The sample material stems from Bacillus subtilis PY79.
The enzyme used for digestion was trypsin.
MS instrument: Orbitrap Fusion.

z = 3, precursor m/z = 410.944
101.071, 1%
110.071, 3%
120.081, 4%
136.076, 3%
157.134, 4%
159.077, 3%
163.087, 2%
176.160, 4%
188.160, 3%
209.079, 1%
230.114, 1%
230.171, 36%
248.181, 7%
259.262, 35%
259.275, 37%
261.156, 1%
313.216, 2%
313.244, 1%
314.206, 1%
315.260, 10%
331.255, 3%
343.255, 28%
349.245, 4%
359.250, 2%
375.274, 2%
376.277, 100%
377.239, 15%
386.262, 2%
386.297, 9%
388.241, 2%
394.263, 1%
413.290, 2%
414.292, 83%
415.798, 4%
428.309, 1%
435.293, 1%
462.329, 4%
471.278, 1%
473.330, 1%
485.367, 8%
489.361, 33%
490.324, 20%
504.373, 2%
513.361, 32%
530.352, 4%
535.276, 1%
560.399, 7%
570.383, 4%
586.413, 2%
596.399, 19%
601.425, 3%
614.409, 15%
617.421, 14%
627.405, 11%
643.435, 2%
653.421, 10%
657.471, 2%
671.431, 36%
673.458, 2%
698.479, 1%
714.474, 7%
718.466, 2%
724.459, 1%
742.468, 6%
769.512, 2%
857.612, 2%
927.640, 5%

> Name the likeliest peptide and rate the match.
  (tmt)-LAVTGAIK(tmt) (99%)

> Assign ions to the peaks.
159.08 internal-TG | 230.11 internal-TGA | 230.17 intact tag | 315.26 a1+ | 343.26 b1+ | 359.25 y1-NH3+ | 376.28 y1+ | 386.30 a2+ | 414.29 b2+ | 485.37 a3+ | 489.36 y2+ | 513.36 b3+ | 560.40 y3+ | 586.41 a4+ | 596.40 b4-H2O+ | 614.41 b4+ | 617.42 y4+ | 643.44 a5+ | 653.42 b5-H2O+ | 671.43 b5+ | 714.47 a6+ | 718.47 y5+ | 724.46 b6-H2O+ | 742.47 b6+

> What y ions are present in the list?
y1, y2, y3, y4 and y5.

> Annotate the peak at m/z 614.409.
The signal at m/z 614.409 is annotated b4+: the first 4 residues (LAVT), charge 1+.

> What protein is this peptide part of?
Ribosome biogenesis GTPase A (rbgA, O31743), residues 189 to 196.

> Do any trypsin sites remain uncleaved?
No missed sites.